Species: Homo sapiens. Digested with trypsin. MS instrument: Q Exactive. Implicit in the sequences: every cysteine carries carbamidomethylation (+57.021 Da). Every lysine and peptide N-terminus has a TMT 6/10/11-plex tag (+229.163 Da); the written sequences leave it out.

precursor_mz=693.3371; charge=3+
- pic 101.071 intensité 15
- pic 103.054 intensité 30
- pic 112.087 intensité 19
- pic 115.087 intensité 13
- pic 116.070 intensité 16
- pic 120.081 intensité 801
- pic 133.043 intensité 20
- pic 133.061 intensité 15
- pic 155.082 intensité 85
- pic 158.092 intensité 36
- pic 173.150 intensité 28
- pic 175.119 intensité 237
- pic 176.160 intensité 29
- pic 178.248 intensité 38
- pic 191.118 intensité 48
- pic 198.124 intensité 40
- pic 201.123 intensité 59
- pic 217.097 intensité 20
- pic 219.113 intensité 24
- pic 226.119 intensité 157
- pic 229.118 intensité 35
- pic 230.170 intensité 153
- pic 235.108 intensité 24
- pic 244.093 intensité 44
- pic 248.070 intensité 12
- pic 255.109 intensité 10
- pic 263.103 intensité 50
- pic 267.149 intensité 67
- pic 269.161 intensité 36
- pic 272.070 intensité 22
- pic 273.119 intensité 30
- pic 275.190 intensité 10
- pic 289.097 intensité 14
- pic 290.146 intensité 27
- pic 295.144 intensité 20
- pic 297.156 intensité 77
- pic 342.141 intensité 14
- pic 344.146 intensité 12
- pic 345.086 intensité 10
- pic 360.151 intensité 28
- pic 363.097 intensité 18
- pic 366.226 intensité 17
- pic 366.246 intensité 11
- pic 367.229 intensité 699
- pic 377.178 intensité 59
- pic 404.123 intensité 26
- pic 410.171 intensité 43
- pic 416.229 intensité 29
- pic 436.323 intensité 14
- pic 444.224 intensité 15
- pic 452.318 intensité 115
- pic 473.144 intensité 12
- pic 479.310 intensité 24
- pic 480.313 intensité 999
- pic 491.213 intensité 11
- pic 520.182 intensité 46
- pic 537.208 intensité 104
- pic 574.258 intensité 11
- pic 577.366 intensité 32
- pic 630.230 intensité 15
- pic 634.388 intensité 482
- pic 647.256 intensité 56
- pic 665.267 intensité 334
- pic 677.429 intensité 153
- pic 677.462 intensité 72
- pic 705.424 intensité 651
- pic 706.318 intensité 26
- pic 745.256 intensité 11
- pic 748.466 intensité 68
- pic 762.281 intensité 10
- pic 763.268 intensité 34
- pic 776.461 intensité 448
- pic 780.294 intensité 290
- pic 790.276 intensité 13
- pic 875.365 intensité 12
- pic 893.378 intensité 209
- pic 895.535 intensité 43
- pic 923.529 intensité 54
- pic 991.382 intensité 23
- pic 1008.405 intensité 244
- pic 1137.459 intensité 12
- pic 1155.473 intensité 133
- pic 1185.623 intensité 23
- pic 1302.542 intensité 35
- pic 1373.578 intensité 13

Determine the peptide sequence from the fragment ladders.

The precursor ion (m/z 693.3371, charge 3+) has a neutral mass of 2076.989 Da.

y ladder, read from the C-terminal end, beginning with water plus a proton (19.018):
y1 175.119: +156.101 = R
y2 290.146: +115.027 = D
y3 377.178: +87.032 = S
y4 537.208: +160.030 = C(+57.02)
y5 665.267: +128.059 = Q
y6 780.294: +115.027 = D
y7 893.378: +113.084 = L/I
y8 1008.405: +115.027 = D
y9 1155.473: +147.068 = F
y10 1302.542: +147.069 = F
y11 1373.578: +71.036 = A
Subtract the last y ion from the whole peptide (MH+): 704.42 = a gap, not read here

b-ion series, N-terminus onward, starting at 1.007 (a proton):
b1 367.229: +366.222 = H with the terminal +229.16
b2 480.313: +113.084 = L/I
b3 577.366: +97.053 = P
b4 634.388: +57.022 = G
b5 705.424: +71.036 = A
b6 776.461: +71.037 = A
b7 923.529: +147.068 = F
b9 1185.623: +262.094 = a gap (could be D + F, or M + M, in either order)

The match is HIPGAAFFDIDQCSDR (calculated mass 2076.989 Da). The ladders do not distinguish L from I.

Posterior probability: 99%
Matched peaks:
101.071,imm Q
112.087,imm R-NH3
120.081,imm F
133.043,imm C(cam)
155.082,int. PG
158.092,y1-NH3
175.119,y1
191.118,int. AF-CO
201.123,int. DI-CO
219.113,int. AF
226.119,int. PGA
229.118,int. DI
230.170,whole tag
235.108,int. FD-CO
244.093,int. DQ
248.070,int. CS
263.103,int. FD
267.149,int. FF-CO
273.119,y2-NH3
289.097,int. QC
290.146,y2
295.144,int. FF
297.156,int. PGAA
344.146,int. DID
345.086,int. CSD-H2O
360.151,y3-NH3
363.097,int. CSD
367.229,b1
377.178,y3
404.123,int. DQC
410.171,int. FFD
444.224,int. PGAAF
452.318,a2
480.313,b2
491.213,int. FDID
520.182,y4-NH3
537.208,y4
577.366,b3
634.388,b4
647.256,y5-H2O
665.267,y5
677.429,a5
705.424,b5
748.466,a6
762.281,y6-H2O
763.268,y6-NH3
776.461,b6
780.294,y6
875.365,y7-H2O
893.378,y7
895.535,a7
923.529,b7
991.382,y8-NH3
1008.405,y8
1137.459,y9-H2O
1155.473,y9
1185.623,b9
1302.542,y10
1373.578,y11